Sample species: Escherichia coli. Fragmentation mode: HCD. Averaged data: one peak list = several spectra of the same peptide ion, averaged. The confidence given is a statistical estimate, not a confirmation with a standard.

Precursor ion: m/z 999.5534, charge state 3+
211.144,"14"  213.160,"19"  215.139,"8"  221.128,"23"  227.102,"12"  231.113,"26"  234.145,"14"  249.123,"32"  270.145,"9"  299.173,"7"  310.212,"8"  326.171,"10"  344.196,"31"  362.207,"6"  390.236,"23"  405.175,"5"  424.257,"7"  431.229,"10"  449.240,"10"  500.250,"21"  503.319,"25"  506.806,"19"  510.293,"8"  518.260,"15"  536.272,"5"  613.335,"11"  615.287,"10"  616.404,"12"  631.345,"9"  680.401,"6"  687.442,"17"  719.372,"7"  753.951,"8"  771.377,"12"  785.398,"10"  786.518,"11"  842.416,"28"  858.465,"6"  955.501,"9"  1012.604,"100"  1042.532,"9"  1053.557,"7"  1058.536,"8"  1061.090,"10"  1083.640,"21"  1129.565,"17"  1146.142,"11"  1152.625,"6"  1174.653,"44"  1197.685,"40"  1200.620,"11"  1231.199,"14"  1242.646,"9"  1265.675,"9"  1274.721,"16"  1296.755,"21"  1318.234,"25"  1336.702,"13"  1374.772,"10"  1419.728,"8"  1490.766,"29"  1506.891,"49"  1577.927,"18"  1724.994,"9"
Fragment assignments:
m/z 211.144: int. PI
m/z 213.160: int. IV
m/z 215.139: int. TI
m/z 221.128: a2
m/z 227.102: int. PE
m/z 231.113: b2-18
m/z 234.145: y2
m/z 249.123: b2
m/z 310.212: int. PIV
m/z 326.171: int. PEV
m/z 344.196: b3-18
m/z 362.207: b3
m/z 390.236: y4
m/z 424.257: int. PIVN
m/z 431.229: b4-18
m/z 449.240: b4
m/z 503.319: y5
m/z 506.806: y10(2+)
m/z 510.293: int. PEVAI
m/z 518.260: b5-18
m/z 536.272: b5
m/z 616.404: y6
m/z 631.345: b6-18
m/z 687.442: y7
m/z 753.951: y15(2+)
m/z 858.465: b9-18
m/z 1012.604: y10
m/z 1061.090: y21(2+)
m/z 1083.640: y11
m/z 1146.142: y23(2+)
m/z 1174.653: y24(2+)
m/z 1197.685: y12
m/z 1231.199: y25(2+)
m/z 1274.721: y26(2+)
m/z 1296.755: y13
m/z 1318.234: y27(2+)
m/z 1374.772: y28(2+)
m/z 1419.728: b14
m/z 1490.766: b15
m/z 1506.891: y15
m/z 1577.927: y16
m/z 1724.994: y17
Possible sequences:
#1 FTISSIGGLGTTHFAPIVNAPEVAILGVSK - 0.99
Chemical formula: C138H222N34O40
Calculated monoisotopic mass: 2995.6383 Da
Share of listed intensity explained: 77%
Backbone bonds with an ion: 19 of 29
Source protein: Dihydrolipoyllysine-residue acetyltransferase component of pyruvate dehydrogenase complex (aceF, P06959)
Residues: 548-577